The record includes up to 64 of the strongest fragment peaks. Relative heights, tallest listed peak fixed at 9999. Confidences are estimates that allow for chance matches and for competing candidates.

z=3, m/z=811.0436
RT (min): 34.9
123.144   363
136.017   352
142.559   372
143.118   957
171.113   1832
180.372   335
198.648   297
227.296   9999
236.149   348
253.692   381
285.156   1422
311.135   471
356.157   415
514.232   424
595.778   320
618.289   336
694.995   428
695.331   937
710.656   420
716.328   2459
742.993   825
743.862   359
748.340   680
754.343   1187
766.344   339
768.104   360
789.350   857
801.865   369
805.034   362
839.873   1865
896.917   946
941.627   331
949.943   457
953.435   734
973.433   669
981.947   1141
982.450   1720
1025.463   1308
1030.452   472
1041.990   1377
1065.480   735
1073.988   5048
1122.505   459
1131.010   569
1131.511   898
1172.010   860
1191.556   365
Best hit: VANPSGNLTETYVQDRGDGM[+15.9949]YK - high
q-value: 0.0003
Measured neutral mass: 2430.109 Da
Fragment ions: 143.118 = a2, 171.113 = b2, 285.156 = b3, 356.157 = int. NPSG, 514.232 = y4, 716.328 = y19^3, 754.343 = y20^3, 789.350 = y13^2, 805.034 = parent-H2O^3, 839.873 = y14^2, 949.943 = y17-CH4SO^2, 953.435 = y16^2, 973.433 = y17-NH3^2, 981.947 = y17^2, 982.450 = y17^2 M+1, 1025.463 = y18^2, 1041.990 = y19-CH4SO^2, 1065.480 = y19-NH3^2, 1073.988 = y19^2, 1122.505 = y20-NH3^2, 1131.010 = y20^2, 1131.511 = y20^2 M+1

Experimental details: The sample is from Homo sapiens. The protein sample was treated with trypsin for digestion. These are HCD spectra acquired on Orbitrap Exploris 480.